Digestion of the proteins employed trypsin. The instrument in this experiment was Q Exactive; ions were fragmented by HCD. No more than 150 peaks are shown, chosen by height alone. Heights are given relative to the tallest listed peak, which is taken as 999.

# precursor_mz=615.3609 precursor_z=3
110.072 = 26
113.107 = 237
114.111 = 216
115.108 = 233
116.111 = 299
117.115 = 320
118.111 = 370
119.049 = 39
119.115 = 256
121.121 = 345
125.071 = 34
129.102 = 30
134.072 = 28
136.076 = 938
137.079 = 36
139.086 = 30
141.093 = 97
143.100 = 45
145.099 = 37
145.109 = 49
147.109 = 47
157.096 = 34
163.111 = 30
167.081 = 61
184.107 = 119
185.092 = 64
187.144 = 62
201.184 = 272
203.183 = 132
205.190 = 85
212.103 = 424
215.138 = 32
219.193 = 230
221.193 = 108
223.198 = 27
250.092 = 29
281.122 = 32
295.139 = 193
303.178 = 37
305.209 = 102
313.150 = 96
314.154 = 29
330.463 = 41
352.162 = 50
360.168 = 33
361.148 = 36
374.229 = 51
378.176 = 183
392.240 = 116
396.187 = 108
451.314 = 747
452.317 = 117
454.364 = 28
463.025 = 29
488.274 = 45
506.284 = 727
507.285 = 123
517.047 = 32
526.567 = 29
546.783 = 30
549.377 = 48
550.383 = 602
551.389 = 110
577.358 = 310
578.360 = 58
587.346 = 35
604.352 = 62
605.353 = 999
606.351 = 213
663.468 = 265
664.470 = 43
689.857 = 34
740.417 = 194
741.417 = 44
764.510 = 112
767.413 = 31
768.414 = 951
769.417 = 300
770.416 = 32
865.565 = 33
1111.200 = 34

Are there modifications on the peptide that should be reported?
Yes. Present: an iTRAQ 8-plex tag on the N-terminus and an iTRAQ 8-plex tag on K11.

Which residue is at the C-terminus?
Lysine (K).

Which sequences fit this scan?
(itraq8)-SNVYPNTTLVK(itraq8) (99%)

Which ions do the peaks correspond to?
y1 = 451.314, y2 = 550.383, y3 = 663.468, y4 = 764.510, y5 = 865.565, b1 = 392.240, b2 = 506.284, b3 = 605.353, b4 = 768.414, b2-H2O = 488.274, b3-H2O = 587.346, a3 = 577.358, a4 = 740.417, internal PN-CO = 184.107, internal TL-CO = 187.144, internal PN = 212.103, internal TL = 215.138, internal PNT-H2O = 295.139, internal PNT = 313.150, imm(Y) = 136.076, cleaved tag = 305.209, tag reporter = 113.107, tag reporter = 114.111, tag reporter = 115.108, tag reporter = 116.111, tag reporter = 117.115, tag reporter = 118.111, tag reporter = 119.115, tag reporter = 121.121, imm(Y) isotope = 137.079, internal PNT isotope = 314.154, y1 isotope = 452.317, b2 isotope = 507.285, y2 isotope = 551.389, a3 isotope = 578.360, b3 isotope = 606.351, y3 isotope = 664.470, a4 isotope = 741.417, b4 isotope = 769.417, b4 2nd isotope = 770.416

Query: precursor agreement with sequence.
Calculated m/z: 615.3628; error: -3.0 ppm.

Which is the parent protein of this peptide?
60S ribosomal protein L35a (PCOR1329_LOCUS46355, A0ABN9U978, Prorocentrum cordatum), residues 38 to 48 (shared; other genes: 2).

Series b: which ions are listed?
b1, b2, b3 and b4.

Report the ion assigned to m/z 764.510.
m/z: 764.510 | Ion: y4 | Description: the last 4 residues (TLVK), charge 1+